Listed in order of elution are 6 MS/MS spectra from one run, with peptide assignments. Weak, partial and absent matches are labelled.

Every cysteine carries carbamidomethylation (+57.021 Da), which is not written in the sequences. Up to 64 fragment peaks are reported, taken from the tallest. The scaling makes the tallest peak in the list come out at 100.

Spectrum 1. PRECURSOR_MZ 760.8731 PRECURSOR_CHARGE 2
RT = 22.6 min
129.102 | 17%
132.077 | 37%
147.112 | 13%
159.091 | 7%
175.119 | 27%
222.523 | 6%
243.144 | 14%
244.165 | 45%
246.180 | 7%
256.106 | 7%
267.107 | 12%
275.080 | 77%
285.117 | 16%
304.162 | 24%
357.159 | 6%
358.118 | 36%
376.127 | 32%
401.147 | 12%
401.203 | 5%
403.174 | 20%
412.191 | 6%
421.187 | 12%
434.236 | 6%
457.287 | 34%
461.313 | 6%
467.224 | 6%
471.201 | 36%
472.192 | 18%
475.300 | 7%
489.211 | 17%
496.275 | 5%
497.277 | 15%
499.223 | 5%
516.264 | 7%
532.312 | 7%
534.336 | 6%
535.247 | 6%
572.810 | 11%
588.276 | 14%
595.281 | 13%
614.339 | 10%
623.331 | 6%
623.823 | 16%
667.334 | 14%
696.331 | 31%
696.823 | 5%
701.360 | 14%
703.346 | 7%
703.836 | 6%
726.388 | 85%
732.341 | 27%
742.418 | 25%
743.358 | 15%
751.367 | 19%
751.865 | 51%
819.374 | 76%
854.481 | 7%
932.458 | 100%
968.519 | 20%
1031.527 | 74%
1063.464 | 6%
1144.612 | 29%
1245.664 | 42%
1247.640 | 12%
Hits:
1. NCTLVLSHQYER picked at isotope +1 - 0.99
Monoisotopic mass: 1518.7249 Da
Organism: Psylliodes chrysocephalus
Peak assignments:
129.102 | 17% = ?
132.077 | 37% = ?
147.112 | 13% = ?
159.091 | 7% = ?
175.119 | 27% = y1
222.523 | 6% = ?
243.144 | 14% = ?
244.165 | 45% = ?
246.180 | 7% = ?
256.106 | 7% = ?
267.107 | 12% = ?
275.080 | 77% = b2
285.117 | 16% = ?
304.162 | 24% = y2
357.159 | 6% = ?
358.118 | 36% = b3-H2O
376.127 | 32% = b3
401.147 | 12% = ?
401.203 | 5% = ?
403.174 | 20% = ?
412.191 | 6% = ?
421.187 | 12% = ?
434.236 | 6% = ?
457.287 | 34% = ?
461.313 | 6% = ?
467.224 | 6% = y3
471.201 | 36% = b4-H2O
472.192 | 18% = b4-NH3
475.300 | 7% = ?
489.211 | 17% = b4
496.275 | 5% = ?
497.277 | 15% = ?
499.223 | 5% = ?
516.264 | 7% = y8^2+
532.312 | 7% = ?
534.336 | 6% = ?
535.247 | 6% = ?
572.810 | 11% = y9^2+
588.276 | 14% = b5
595.281 | 13% = y4
614.339 | 10% = ?
623.331 | 6% = y10^2+
623.823 | 16% = ?
667.334 | 14% = ?
696.331 | 31% = ?
696.823 | 5% = ?
701.360 | 14% = b6
703.346 | 7% = y11^2+
703.836 | 6% = ?
726.388 | 85% = ?
732.341 | 27% = y5
742.418 | 25% = ?
743.358 | 15% = ?
751.367 | 19% = p-H2O^2+
751.865 | 51% = p-NH3^2+
819.374 | 76% = y6
854.481 | 7% = ?
932.458 | 100% = y7
968.519 | 20% = ?
1031.527 | 74% = y8
1063.464 | 6% = ?
1144.612 | 29% = y9
1245.664 | 42% = y10
1247.640 | 12% = ?

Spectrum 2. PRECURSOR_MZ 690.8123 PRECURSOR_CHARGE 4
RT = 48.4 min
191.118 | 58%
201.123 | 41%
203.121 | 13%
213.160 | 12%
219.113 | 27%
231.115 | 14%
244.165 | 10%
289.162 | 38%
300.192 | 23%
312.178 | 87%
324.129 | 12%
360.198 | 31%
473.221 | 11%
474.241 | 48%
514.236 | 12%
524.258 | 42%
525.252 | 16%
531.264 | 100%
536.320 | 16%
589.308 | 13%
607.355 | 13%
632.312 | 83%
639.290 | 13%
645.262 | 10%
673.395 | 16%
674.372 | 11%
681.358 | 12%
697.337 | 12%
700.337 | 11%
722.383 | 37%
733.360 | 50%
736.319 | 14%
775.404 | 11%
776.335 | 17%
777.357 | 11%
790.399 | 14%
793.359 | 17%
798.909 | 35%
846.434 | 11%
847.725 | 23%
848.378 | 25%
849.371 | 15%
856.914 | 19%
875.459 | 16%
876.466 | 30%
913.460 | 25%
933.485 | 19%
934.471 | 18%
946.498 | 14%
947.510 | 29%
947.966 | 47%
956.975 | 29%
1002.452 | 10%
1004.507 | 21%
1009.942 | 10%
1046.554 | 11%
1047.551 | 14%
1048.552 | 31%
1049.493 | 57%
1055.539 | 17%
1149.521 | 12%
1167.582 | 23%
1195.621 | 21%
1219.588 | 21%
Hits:
1. AFYGDMHNMGHVFISYIHDPDHR picked at isotope +1 - 0.90
Monoisotopic mass: 2758.2169 Da
Organism: Psylliodes chrysocephalus
Peak assignments:
191.118 | 58% = a2
201.123 | 41% = ?
203.121 | 13% = ?
213.160 | 12% = ?
219.113 | 27% = b2
231.115 | 14% = ?
244.165 | 10% = ?
289.162 | 38% = ?
300.192 | 23% = ?
312.178 | 87% = y2
324.129 | 12% = ?
360.198 | 31% = ?
473.221 | 11% = ?
474.241 | 48% = ?
514.236 | 12% = ?
524.258 | 42% = y4
525.252 | 16% = ?
531.264 | 100% = ?
536.320 | 16% = ?
589.308 | 13% = ?
607.355 | 13% = ?
632.312 | 83% = ?
639.290 | 13% = y5
645.262 | 10% = ?
673.395 | 16% = ?
674.372 | 11% = ?
681.358 | 12% = ?
697.337 | 12% = ?
700.337 | 11% = y11^2+
722.383 | 37% = ?
733.360 | 50% = ?
736.319 | 14% = ?
775.404 | 11% = ?
776.335 | 17% = y6
777.357 | 11% = ?
790.399 | 14% = ?
793.359 | 17% = y20^3+
798.909 | 35% = ?
846.434 | 11% = ?
847.725 | 23% = y21^3+
848.378 | 25% = ?
849.371 | 15% = ?
856.914 | 19% = ?
875.459 | 16% = ?
876.466 | 30% = ?
913.460 | 25% = ?
933.485 | 19% = ?
934.471 | 18% = ?
946.498 | 14% = ?
947.510 | 29% = ?
947.966 | 47% = ?
956.975 | 29% = ?
1002.452 | 10% = ?
1004.507 | 21% = ?
1009.942 | 10% = ?
1046.554 | 11% = ?
1047.551 | 14% = ?
1048.552 | 31% = ?
1049.493 | 57% = ?
1055.539 | 17% = ?
1149.521 | 12% = ?
1167.582 | 23% = ?
1195.621 | 21% = ?
1219.588 | 21% = ?

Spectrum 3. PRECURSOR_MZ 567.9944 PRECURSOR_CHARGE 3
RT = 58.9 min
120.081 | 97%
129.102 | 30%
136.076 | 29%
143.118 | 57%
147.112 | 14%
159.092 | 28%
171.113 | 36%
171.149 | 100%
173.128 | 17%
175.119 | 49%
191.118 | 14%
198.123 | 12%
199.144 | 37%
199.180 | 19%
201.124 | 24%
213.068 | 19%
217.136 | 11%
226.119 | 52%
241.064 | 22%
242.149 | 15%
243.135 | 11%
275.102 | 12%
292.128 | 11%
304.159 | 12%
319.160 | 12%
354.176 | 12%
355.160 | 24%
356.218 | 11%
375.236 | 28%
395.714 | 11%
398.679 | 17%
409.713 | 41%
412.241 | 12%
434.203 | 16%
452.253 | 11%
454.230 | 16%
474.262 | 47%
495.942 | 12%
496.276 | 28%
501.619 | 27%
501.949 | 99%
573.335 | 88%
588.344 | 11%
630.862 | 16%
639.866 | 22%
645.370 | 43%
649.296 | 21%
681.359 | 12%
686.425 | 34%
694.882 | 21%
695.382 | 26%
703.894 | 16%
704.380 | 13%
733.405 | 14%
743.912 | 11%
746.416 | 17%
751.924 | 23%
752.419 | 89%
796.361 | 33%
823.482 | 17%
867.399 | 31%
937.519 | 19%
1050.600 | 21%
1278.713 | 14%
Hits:
1. VVPQQ(deam)VLNHLVGLER - 0.95
Monoisotopic mass: 1700.9574 Da
Precursor error: +2.4 ppm
Organism: Psylliodes chrysocephalus
Peak assignments:
120.081 | 97% = ?
129.102 | 30% = ?
136.076 | 29% = ?
143.118 | 57% = ?
147.112 | 14% = ?
159.092 | 28% = ?
171.113 | 36% = ?
171.149 | 100% = a2
173.128 | 17% = ?
175.119 | 49% = y1
191.118 | 14% = ?
198.123 | 12% = ?
199.144 | 37% = b2
199.180 | 19% = ?
201.124 | 24% = ?
213.068 | 19% = ?
217.136 | 11% = ?
226.119 | 52% = ?
241.064 | 22% = ?
242.149 | 15% = ?
243.135 | 11% = ?
275.102 | 12% = ?
292.128 | 11% = ?
304.159 | 12% = y2
319.160 | 12% = ?
354.176 | 12% = ?
355.160 | 24% = internal PQQ(deam)
356.218 | 11% = ?
375.236 | 28% = ?
395.714 | 11% = ?
398.679 | 17% = ?
409.713 | 41% = ?
412.241 | 12% = y7^2+
434.203 | 16% = ?
452.253 | 11% = ?
454.230 | 16% = internal VPQQ(deam)
474.262 | 47% = y4
495.942 | 12% = ?
496.276 | 28% = ?
501.619 | 27% = ?
501.949 | 99% = y13^3+
573.335 | 88% = y5
588.344 | 11% = ?
630.862 | 16% = y11-H2O^2+
639.866 | 22% = y11^2+
645.370 | 43% = ?
649.296 | 21% = ?
681.359 | 12% = internal PQQ(deam)VLN
686.425 | 34% = y6
694.882 | 21% = y12-H2O^2+
695.382 | 26% = y12-NH3^2+
703.894 | 16% = y12^2+
704.380 | 13% = ?
733.405 | 14% = ?
743.912 | 11% = y13-NH3^2+
746.416 | 17% = ?
751.924 | 23% = ?
752.419 | 89% = y13^2+
796.361 | 33% = ?
823.482 | 17% = y7
867.399 | 31% = ?
937.519 | 19% = y8
1050.600 | 21% = y9
1278.713 | 14% = y11

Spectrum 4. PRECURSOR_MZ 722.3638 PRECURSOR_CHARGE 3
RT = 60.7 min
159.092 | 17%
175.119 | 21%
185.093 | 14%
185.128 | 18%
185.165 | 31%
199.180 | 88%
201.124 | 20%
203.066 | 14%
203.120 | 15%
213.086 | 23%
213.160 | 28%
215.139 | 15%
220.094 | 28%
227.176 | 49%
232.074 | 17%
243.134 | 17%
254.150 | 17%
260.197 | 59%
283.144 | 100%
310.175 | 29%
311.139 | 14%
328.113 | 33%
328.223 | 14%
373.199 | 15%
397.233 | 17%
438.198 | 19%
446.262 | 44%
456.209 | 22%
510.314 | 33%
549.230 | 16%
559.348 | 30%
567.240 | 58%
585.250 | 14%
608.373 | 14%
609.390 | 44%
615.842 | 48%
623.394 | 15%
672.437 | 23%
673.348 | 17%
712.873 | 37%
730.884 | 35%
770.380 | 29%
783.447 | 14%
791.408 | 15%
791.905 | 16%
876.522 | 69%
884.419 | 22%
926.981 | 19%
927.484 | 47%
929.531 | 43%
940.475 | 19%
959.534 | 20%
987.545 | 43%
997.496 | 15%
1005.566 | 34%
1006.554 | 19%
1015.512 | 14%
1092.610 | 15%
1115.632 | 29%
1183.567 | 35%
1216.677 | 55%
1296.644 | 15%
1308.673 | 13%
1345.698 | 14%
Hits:
1. FYGTLCISEPVKDMVIYK picked at isotope +2 - 0.40
2. something else - 0.60
Peak assignments:
159.092 | 17% = ?
175.119 | 21% = ?
185.093 | 14% = ?
185.128 | 18% = ?
185.165 | 31% = ?
199.180 | 88% = ?
201.124 | 20% = ?
203.066 | 14% = ?
203.120 | 15% = ?
213.086 | 23% = ?
213.160 | 28% = ?
215.139 | 15% = ?
220.094 | 28% = ?
227.176 | 49% = ?
232.074 | 17% = ?
243.134 | 17% = ?
254.150 | 17% = ?
260.197 | 59% = ?
283.144 | 100% = a2
310.175 | 29% = y2
311.139 | 14% = b2
328.113 | 33% = ?
328.223 | 14% = ?
373.199 | 15% = ?
397.233 | 17% = ?
438.198 | 19% = ?
446.262 | 44% = ?
456.209 | 22% = ?
510.314 | 33% = ?
549.230 | 16% = ?
559.348 | 30% = ?
567.240 | 58% = ?
585.250 | 14% = ?
608.373 | 14% = ?
609.390 | 44% = ?
615.842 | 48% = ?
623.394 | 15% = ?
672.437 | 23% = ?
673.348 | 17% = ?
712.873 | 37% = ?
730.884 | 35% = ?
770.380 | 29% = ?
783.447 | 14% = ?
791.408 | 15% = y13^2+
791.905 | 16% = y13^2+ iso1
876.522 | 69% = ?
884.419 | 22% = ?
926.981 | 19% = y16^2+
927.484 | 47% = y16^2+ iso1
929.531 | 43% = ?
940.475 | 19% = ?
959.534 | 20% = ?
987.545 | 43% = ?
997.496 | 15% = ?
1005.566 | 34% = ?
1006.554 | 19% = ?
1015.512 | 14% = ?
1092.610 | 15% = y9
1115.632 | 29% = ?
1183.567 | 35% = ?
1216.677 | 55% = ?
1296.644 | 15% = ?
1308.673 | 13% = y11
1345.698 | 14% = ?

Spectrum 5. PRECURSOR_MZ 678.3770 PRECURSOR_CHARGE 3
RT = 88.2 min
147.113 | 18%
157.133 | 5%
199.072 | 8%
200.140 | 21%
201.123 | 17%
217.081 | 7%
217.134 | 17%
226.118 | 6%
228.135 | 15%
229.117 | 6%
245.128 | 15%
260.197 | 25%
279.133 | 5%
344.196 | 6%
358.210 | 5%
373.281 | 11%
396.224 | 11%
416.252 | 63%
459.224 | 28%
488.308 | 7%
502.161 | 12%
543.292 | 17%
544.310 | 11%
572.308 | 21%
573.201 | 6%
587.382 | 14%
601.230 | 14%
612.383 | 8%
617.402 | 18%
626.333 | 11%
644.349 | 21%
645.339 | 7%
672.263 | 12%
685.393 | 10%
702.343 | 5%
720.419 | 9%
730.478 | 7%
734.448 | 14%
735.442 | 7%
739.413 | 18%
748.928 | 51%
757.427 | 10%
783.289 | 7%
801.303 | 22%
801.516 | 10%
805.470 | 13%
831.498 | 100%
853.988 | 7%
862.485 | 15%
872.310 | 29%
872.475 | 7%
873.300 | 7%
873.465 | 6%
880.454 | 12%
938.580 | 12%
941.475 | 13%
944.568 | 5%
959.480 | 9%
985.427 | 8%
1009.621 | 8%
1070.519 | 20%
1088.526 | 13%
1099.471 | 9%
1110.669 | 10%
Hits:
1. LDLASLNSVREFAQDILK picked at isotope +1 - 0.40
2. something else - 0.60
Peak assignments:
147.113 | 18% = y1
157.133 | 5% = ?
199.072 | 8% = ?
200.140 | 21% = ?
201.123 | 17% = a2
217.081 | 7% = ?
217.134 | 17% = ?
226.118 | 6% = ?
228.135 | 15% = ?
229.117 | 6% = b2
245.128 | 15% = ?
260.197 | 25% = y2
279.133 | 5% = ?
344.196 | 6% = ?
358.210 | 5% = ?
373.281 | 11% = y3
396.224 | 11% = ?
416.252 | 63% = ?
459.224 | 28% = ?
488.308 | 7% = y4
502.161 | 12% = ?
543.292 | 17% = ?
544.310 | 11% = ?
572.308 | 21% = ?
573.201 | 6% = ?
587.382 | 14% = ?
601.230 | 14% = ?
612.383 | 8% = ?
617.402 | 18% = ?
626.333 | 11% = ?
644.349 | 21% = ?
645.339 | 7% = ?
672.263 | 12% = ?
685.393 | 10% = ?
702.343 | 5% = ?
720.419 | 9% = ?
730.478 | 7% = ?
734.448 | 14% = ?
735.442 | 7% = ?
739.413 | 18% = ?
748.928 | 51% = ?
757.427 | 10% = ?
783.289 | 7% = ?
801.303 | 22% = ?
801.516 | 10% = ?
805.470 | 13% = ?
831.498 | 100% = ?
853.988 | 7% = ?
862.485 | 15% = ?
872.310 | 29% = ?
872.475 | 7% = ?
873.300 | 7% = ?
873.465 | 6% = ?
880.454 | 12% = ?
938.580 | 12% = ?
941.475 | 13% = ?
944.568 | 5% = ?
959.480 | 9% = ?
985.427 | 8% = ?
1009.621 | 8% = ?
1070.519 | 20% = ?
1088.526 | 13% = ?
1099.471 | 9% = ?
1110.669 | 10% = ?

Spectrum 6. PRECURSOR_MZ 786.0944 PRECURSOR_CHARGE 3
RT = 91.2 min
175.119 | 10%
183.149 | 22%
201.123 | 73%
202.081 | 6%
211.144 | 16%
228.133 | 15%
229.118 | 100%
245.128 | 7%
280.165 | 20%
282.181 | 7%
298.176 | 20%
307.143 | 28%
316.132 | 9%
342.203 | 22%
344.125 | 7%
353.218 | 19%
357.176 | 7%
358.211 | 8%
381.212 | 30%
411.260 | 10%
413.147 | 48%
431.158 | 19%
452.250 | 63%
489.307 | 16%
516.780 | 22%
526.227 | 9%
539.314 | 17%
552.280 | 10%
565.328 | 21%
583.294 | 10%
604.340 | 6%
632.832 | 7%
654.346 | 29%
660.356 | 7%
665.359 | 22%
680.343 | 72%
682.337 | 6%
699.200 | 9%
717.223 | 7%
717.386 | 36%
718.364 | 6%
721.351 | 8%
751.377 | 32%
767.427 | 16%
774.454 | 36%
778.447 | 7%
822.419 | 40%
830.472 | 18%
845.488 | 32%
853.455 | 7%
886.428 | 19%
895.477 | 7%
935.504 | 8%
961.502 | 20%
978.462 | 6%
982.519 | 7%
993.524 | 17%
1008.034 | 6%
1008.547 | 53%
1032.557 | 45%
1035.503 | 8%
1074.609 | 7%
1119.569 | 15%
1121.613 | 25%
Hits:
1. DLLPSLLQDLQSPLAAPYICK picked at isotope +1 - 0.98
Monoisotopic mass: 2354.2556 Da
Organism: Psylliodes chrysocephalus
Peak assignments:
175.119 | 10% = ?
183.149 | 22% = ?
201.123 | 73% = a2
202.081 | 6% = ?
211.144 | 16% = ?
228.133 | 15% = ?
229.118 | 100% = b2
245.128 | 7% = ?
280.165 | 20% = internal LPS-H2O
282.181 | 7% = internal PLA
298.176 | 20% = internal LPS
307.143 | 28% = y2
316.132 | 9% = ?
342.203 | 22% = b3
344.125 | 7% = ?
353.218 | 19% = internal PLAA
357.176 | 7% = internal LQD
358.211 | 8% = ?
381.212 | 30% = ?
411.260 | 10% = internal LLPS
413.147 | 48% = ?
431.158 | 19% = ?
452.250 | 63% = ?
489.307 | 16% = ?
516.780 | 22% = y9^2+
526.227 | 9% = ?
539.314 | 17% = ?
552.280 | 10% = ?
565.328 | 21% = ?
583.294 | 10% = y4
604.340 | 6% = ?
632.832 | 7% = ?
654.346 | 29% = internal PSLLQD
660.356 | 7% = ?
665.359 | 22% = ?
680.343 | 72% = y5
682.337 | 6% = ?
699.200 | 9% = ?
717.223 | 7% = ?
717.386 | 36% = ?
718.364 | 6% = ?
721.351 | 8% = ?
751.377 | 32% = y6
767.427 | 16% = ?
774.454 | 36% = ?
778.447 | 7% = ?
822.419 | 40% = y7
830.472 | 18% = ?
845.488 | 32% = ?
853.455 | 7% = ?
886.428 | 19% = ?
895.477 | 7% = ?
935.504 | 8% = y8
961.502 | 20% = ?
978.462 | 6% = ?
982.519 | 7% = ?
993.524 | 17% = ?
1008.034 | 6% = ?
1008.547 | 53% = ?
1032.557 | 45% = y9
1035.503 | 8% = ?
1074.609 | 7% = ?
1119.569 | 15% = ?
1121.613 | 25% = ?

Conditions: Material from Psylliodes chrysocephalus was analysed. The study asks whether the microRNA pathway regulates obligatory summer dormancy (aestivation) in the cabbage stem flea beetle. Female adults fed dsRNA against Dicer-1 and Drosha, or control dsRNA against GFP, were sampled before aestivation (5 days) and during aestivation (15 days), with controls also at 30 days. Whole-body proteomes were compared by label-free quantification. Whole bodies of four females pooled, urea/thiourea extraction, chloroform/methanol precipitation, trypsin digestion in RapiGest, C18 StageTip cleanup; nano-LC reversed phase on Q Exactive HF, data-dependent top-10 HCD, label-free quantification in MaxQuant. Conditions of this sample: material: whole body, adult females (pool of 4). Proteolytic enzyme: trypsin. Fragmentation was carried out by HCD.